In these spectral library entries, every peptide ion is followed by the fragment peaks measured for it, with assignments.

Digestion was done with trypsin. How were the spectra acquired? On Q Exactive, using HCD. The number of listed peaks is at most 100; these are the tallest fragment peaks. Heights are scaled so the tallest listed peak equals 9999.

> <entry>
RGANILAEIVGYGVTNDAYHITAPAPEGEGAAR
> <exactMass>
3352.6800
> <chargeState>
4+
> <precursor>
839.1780
Mass;height;Ion
240.134;372;internal-APA
244.165;682;
251.150;370;internal-HI
262.119;384;
262.151;693;
270.181;307;internal-IVG
278.114;559;internal-GYG
313.192;884;b6++
314.171;379;internal-LAE
344.164;478;
348.711;1355;b7++
349.187;333;
374.214;1006;y4
377.182;359;internal-VGYG
393.691;1737;y8++
399.210;288;b4
413.233;2029;b8++
437.216;300;
455.778;334;
456.245;432;
465.282;334;
469.775;1539;b9++
477.736;633;y10++
482.189;300;
512.294;1593;b5
519.309;649;b10++
547.821;501;b11++
560.279;1637;y6
596.794;286;
618.346;284;
625.378;1994;b6
688.853;419;y14++
696.415;2156;b7
702.282;386;
725.345;358;
747.389;734;
755.952;308;
758.419;710;
759.407;346;
786.374;3012;y8
788.450;395;
797.463;723;a8
812.378;339;
815.369;549;
825.458;9999;b8
844.494;312;
846.459;584;
847.466;668;
857.412;540;y9
858.367;515;
863.416;352;y17++
895.394;430;
910.549;773;a9
920.434;408;y18++
932.482;312;
938.543;4907;b9
954.465;6347;y10
959.536;809;
960.023;375;
970.959;1431;y19++
971.459;2082;y19++ 13C
984.537;297;
985.038;532;
995.497;291;
1008.477;754;y11-NH3
1009.611;441;a10
1015.529;285;
1016.544;597;
1017.040;909;
1020.492;832;y20++
1021.508;431;
1025.500;1784;y11
1037.614;1305;b10
1049.005;2285;y21++
1058.539;321;
1078.453;368;
1088.590;293;
1094.632;3469;b11
1109.539;507;
1126.549;4345;y12
1130.536;889;y22++
1143.537;434;
1150.536;532;y23-NH3++
1156.100;290;b22-H2O++
1159.046;2734;y23++
1165.601;292;
1178.642;380;
1191.545;412;
1192.546;481;
1208.581;708;y24++
1211.573;302;
1239.634;1820;y13
1257.700;316;b12
1292.594;322;
1314.717;575;b13
1345.622;284;
1363.629;514;
1376.694;1677;y14
1539.752;579;y15
1610.790;337;y16
Match probability: 0.99

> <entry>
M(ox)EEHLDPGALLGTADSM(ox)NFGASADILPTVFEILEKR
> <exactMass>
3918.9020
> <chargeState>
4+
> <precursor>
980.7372
Mass;height;Ion
274.103;991;internal-ADS
279.098;249;
280.165;336;
303.214;1318;y2
314.134;227;
328.167;465;
339.203;266;internal-PGAL
341.219;812;
343.161;252;
345.140;315;internal-GTAD
355.161;328;
369.178;241;
384.152;258;
387.186;243;internal-SADI
402.162;650;
412.218;218;
432.256;386;y3
463.190;217;b8++
491.251;330;
498.709;1518;b9++
499.326;230;
515.246;287;
543.188;238;b4
545.341;216;y4
549.230;301;
555.250;958;b10++
558.274;268;
563.323;249;
596.303;288;
604.332;221;
611.792;232;b11++
616.356;2116;y10++
640.307;278;b12++
640.798;307;
656.269;698;b5
658.426;278;y5
672.899;1310;y11++
681.823;258;b13-H2O++
687.373;244;internal-PTVFEI
692.367;279;
696.377;220;
707.297;238;b6-CH4SO
771.296;2788;b6
787.465;295;y6
793.411;1640;
824.420;362;
842.496;289;
851.340;227;
865.986;335;y15++
897.440;315;
901.503;277;y16++
906.497;1193;
923.490;270;
925.368;293;b8
930.016;1506;y17++
934.536;1355;y7
996.410;4157;b9
1003.547;375;y18++
1019.573;349;
1045.487;380;
1060.574;851;y19++
1091.479;315;b10-H2O
1102.614;654;
1109.496;3149;b10
1134.642;326;y9
1135.091;228;
1143.591;234;
1158.581;669;b11-CH4SO
1178.112;374;
1178.411;231;
1178.611;605;
1203.613;322;
1214.689;295;y10-NH3
1222.578;1816;b11
1231.705;9999;y10
1235.117;753;y22++
1253.662;357;
1279.607;291;b12
1318.175;346;
1321.659;385;
1344.788;1848;y11
1349.668;828;y25++
1445.647;309;
1446.654;348;
1457.868;901;y12
1573.891;863;
1643.938;382;y14
1730.964;657;y15
1859.021;269;y17
1860.000;280;
1861.041;272;
2621.356;326;
2817.615;814;
2831.134;579;
2831.677;593;
2850.370;262;
3025.233;271;
3033.250;264;
3052.317;254;
3072.320;267;
Match probability: 0.99

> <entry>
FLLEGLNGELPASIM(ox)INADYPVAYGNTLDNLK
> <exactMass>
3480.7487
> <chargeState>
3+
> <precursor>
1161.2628
Mass;height;Ion
243.134;950;internal-LE
254.149;298;
256.129;742;internal-PAS
260.197;1088;y2
261.126;1705;internal-IM(ox)
261.160;2091;b2
268.165;1598;internal-PVA
270.181;315;
300.154;1133;internal-LEG
301.114;1274;internal-NGE
325.186;580;
348.158;749;internal-SIM(ox)
350.134;1010;internal-ADY
351.202;731;
357.213;311;y3-NH3
369.176;320;
369.213;362;internal-LPAS
371.229;622;
374.241;2127;b3
375.170;679;internal-M(ox)IN
388.256;1162;
390.202;329;
397.171;676;
403.233;329;
414.198;1442;internal-EGLN
426.198;334;
431.228;771;internal-YPVA
452.250;756;
480.209;299;
489.267;1750;y4
490.194;365;
499.288;748;
503.287;1080;b4
516.249;2192;internal-PASIM(ox)
516.314;850;
560.308;704;b5
561.233;843;
586.282;307;
602.350;852;y5
628.370;649;
629.331;1476;internal-PASIM(ox)I
645.397;816;a6
652.847;1312;y12++
668.326;627;
673.391;889;b6
696.323;305;
703.398;687;y6
716.431;1254;
743.371;327;
744.375;349;
770.406;678;b7-NH3
787.428;819;b7
797.474;537;
801.416;663;
814.410;1036;
817.441;765;y7
860.418;363;
874.463;4182;y8
912.423;355;
928.492;1040;
929.434;1606;
931.452;1104;
955.488;328;b9-H2O
956.476;1001;b9-NH3
973.497;1931;b9
1020.503;575;y9-NH3
1037.524;4065;y9
1043.526;349;
1068.568;723;b10-H2O
1069.565;1561;
1086.582;3213;b10
1091.548;1064;
1108.563;5434;y10
1110.634;2087;
1116.579;613;
1138.582;320;
1158.587;308;
1207.630;1457;y11
1254.659;597;
1287.656;741;y12-NH3
1289.643;310;
1293.668;923;
1304.684;9999;y12
1323.689;821;b13-H2O
1324.685;827;b13-NH3
1341.698;974;b13
1467.745;2032;y13
1479.250;330;
1582.773;2080;y14
1583.782;2251;y14 13C
1602.825;579;
1653.806;936;y15
1654.818;1066;y15 13C
1767.852;929;y16
1768.866;1559;y16 13C
1880.940;345;y17
2076.956;324;
2869.373;324;
3273.128;573;
3527.419;310;
Match probability: 0.99

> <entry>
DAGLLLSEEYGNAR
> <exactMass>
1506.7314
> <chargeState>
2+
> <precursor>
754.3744
Mass;height;Ion
110.072;443;
115.383;155;
115.388;355;
115.499;159;
117.066;233;
120.081;686;
127.953;216;
129.102;505;
136.076;667;imm(Y)
141.066;173;
143.118;870;internal-GL-CO
145.061;398;
147.113;269;
158.092;159;y1-NH3
159.076;1208;a2
159.113;157;
171.113;679;internal-GL
173.129;187;internal-LS-CO
175.119;1167;y1
187.071;3022;b2
187.108;228;
187.144;420;
197.129;259;
199.071;429;internal-SE-H2O
199.181;954;internal-LL-CO
201.123;426;internal-LS
213.087;239;
215.103;186;
217.082;211;internal-SE
226.082;191;b3-H2O
227.175;621;internal-LL
229.118;188;
229.130;174;y2-NH3
239.176;166;
242.150;1104;internal-AGL
244.093;9999;b3
246.156;415;y2
255.134;224;
258.145;218;
270.145;341;
274.103;226;
274.188;198;
282.182;348;
284.124;204;
284.197;753;internal-GLL
286.139;161;
297.180;156;
300.155;248;
310.213;168;
311.171;299;
312.155;1064;
327.239;291;
329.182;3125;a4
339.166;492;b4-H2O
342.202;397;
343.173;195;y3-NH3
346.124;250;internal-SEE
353.218;225;
355.234;488;internal-AGLL
357.177;5576;b4
360.199;204;y3
381.213;184;
383.229;220;
397.243;251;
399.224;199;
417.221;1163;y4
424.257;181;
425.239;853;
442.266;903;a5
452.250;305;b5-H2O
460.252;331;
463.218;160;
468.318;174;
470.261;2093;b5
538.324;236;
555.351;265;a6
563.253;183;y5-NH3
580.284;1820;y5
583.345;356;b6
709.326;1754;y6
773.415;205;
793.385;223;
820.356;177;y7-H2O
821.447;321;
838.368;2035;y7
880.414;618;
907.389;364;y8-H2O
925.401;8564;y8
991.557;324;
1013.506;284;
1020.473;367;y9-H2O
1038.485;7470;y9
1050.522;411;
1104.639;188;
1133.557;207;y10-H2O
1134.556;253;y10-H2O 13C
1137.553;556;
1151.569;4692;y10
1208.592;340;
1321.679;289;y12
Match probability: 0.99

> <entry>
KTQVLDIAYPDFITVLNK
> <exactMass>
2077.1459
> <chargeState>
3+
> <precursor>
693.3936
Mass;height;Ion
143.118;843;
147.113;1933;y1
171.113;1822;
173.128;1055;
175.071;581;
175.119;3598;
183.113;762;
183.149;576;
185.092;2392;
185.165;537;
187.108;712;
187.144;590;
197.129;640;
199.181;935;
200.139;831;
201.123;2159;
207.113;538;
213.087;8007;
215.139;1020;
217.134;3752;
226.119;1556;
228.134;1157;
229.118;1318;
230.113;1214;
233.165;796;
235.108;767;
244.129;1258;y2-NH3
245.128;3579;
261.156;4306;y2
263.103;707;
270.181;749;
290.146;3496;
296.197;903;internal-ITV-H2O
300.156;731;internal-DIA
314.207;756;internal-ITV
320.124;1849;
329.182;1380;internal-TQV
332.161;992;internal-AYP
341.219;531;internal-QVL
342.202;540;internal-LDI
344.198;552;
358.161;632;
358.209;543;b3
360.155;6132;internal-PDF
374.240;3374;y3
376.150;547;internal-YPD
391.198;538;
392.198;1348;
427.205;8622;
427.233;751;
435.239;1197;
443.267;705;
445.244;1588;internal-IAYP
456.246;606;internal-QVLD
457.277;928;b4
459.224;555;
473.241;1867;internal-PDFI
473.308;2066;y4
523.798;6201;y9++
542.260;776;
543.191;894;
556.278;2142;
558.293;981;
558.732;9125;
570.363;1528;b5
574.275;4528;
574.356;5727;y5
576.301;535;
605.330;804;y10++
632.350;722;
641.402;596;
655.345;2739;
667.377;642;b6-H2O
673.356;1927;internal-PDFITV
685.388;6220;b6
687.440;2025;y6
688.392;688;
725.266;2575;
756.425;1230;
783.473;1351;
786.441;762;
798.471;5029;b7
834.509;3525;y7
841.515;1071;a8
851.507;997;b8-H2O
852.499;782;
869.509;9999;b8
872.335;3051;
919.489;691;
942.347;654;
949.536;3681;y8
966.483;715;
1014.560;553;b9-H2O
1015.561;555;b9-H2O 13C
1019.404;1561;
1029.572;579;
1032.573;3230;b9
1046.588;8544;y9
1116.458;3191;
1209.650;922;y10
Match probability: 0.99

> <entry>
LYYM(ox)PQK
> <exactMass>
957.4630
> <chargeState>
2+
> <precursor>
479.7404
Mass;height;Ion
69.071;110;
70.066;792;imm(P)
72.081;1065;
74.061;209;
75.056;106;
84.045;203;imm(Q-NH3)
84.081;1207;imm(K-NH3)
86.097;9999;imm(L/I)
101.071;184;imm(Q)
101.108;133;imm(K)
102.055;175;
110.072;315;
115.087;154;
120.081;1844;
129.102;1601;y1-H2O
130.086;523;y1-NH3
136.076;6865;imm(Y)
141.102;240;
143.118;774;
147.113;920;y1
155.082;107;
169.097;175;
171.113;215;
173.129;281;
175.119;422;
182.092;125;
186.124;294;
187.144;296;
198.124;132;internal-PQ-CO
201.123;172;
203.103;178;
223.107;131;
226.118;890;internal-PQ
230.081;465;
231.097;126;
233.165;1152;
234.145;100;
235.144;940;
249.160;3125;a2
257.161;101;y2-H2O
258.145;169;y2-NH3
258.156;246;
261.160;157;
263.139;197;
275.171;133;y2
277.155;464;b2
299.139;143;
311.106;223;internal-YM(ox)
322.154;199;
337.187;213;
338.182;314;
354.213;212;y3-H2O
355.197;133;y3-NH3
372.224;3388;y3
397.207;108;
414.736;105;
422.203;296;b3-H2O
440.217;144;b3
455.262;229;y4-CH4SO
466.277;733;
470.232;115;
496.241;102;
519.260;395;y4
568.235;171;
581.304;238;
618.324;572;y5-CH4SO
630.322;422;
659.304;261;
682.322;1141;y5
694.319;296;
696.331;821;
714.376;104;
745.422;147;
781.388;490;y6-CH4SO
843.398;390;
845.381;465;y6
Match probability: 0.99